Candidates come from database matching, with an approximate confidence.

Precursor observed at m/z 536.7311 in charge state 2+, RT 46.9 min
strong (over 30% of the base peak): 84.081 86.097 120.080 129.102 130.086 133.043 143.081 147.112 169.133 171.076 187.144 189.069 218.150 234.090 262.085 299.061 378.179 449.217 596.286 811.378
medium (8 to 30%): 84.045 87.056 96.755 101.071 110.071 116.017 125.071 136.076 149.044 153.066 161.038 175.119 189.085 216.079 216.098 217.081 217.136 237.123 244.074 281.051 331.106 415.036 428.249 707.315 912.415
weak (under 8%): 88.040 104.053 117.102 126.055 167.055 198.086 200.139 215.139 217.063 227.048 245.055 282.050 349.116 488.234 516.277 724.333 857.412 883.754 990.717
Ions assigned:
234.090,a2
129.102,y1-H2O
133.043,a1
84.081,K-NH3 immonium
596.286,y5
811.378,y7
262.085,b2
171.076,int(TS-H2O)
147.112,y1
449.217,y4
378.179,y3
218.150,y2
130.086,y1-NH3
120.080,F immonium
101.071,Q immonium
244.074,b2-H2O
707.315,y6-NH3
216.098,int(SQ)
331.106,b3-H2O
912.415,y8
84.045,Q-NH3 immonium
189.085,int(TS)
724.333,y6
349.116,b3
198.086,int(SQ-H2O)
200.139,y2-H2O
Rank 1: C[Carbamidomethyl]TSQFAC[Carbamidomethyl]AK - confident
Molecular formula: C43H69N13O15S2; Monoisotopic mass: 1071.4478 Da; Precursor error: -0.1 ppm; Share of listed intensity explained: 59%; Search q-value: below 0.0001

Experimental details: Sample origin: Trichoplax sp. H2. Experimental condition: material: whole animals. The protein sample was treated with trypsin for digestion. Which instrument and fragmentation? Q Exactive and HCD.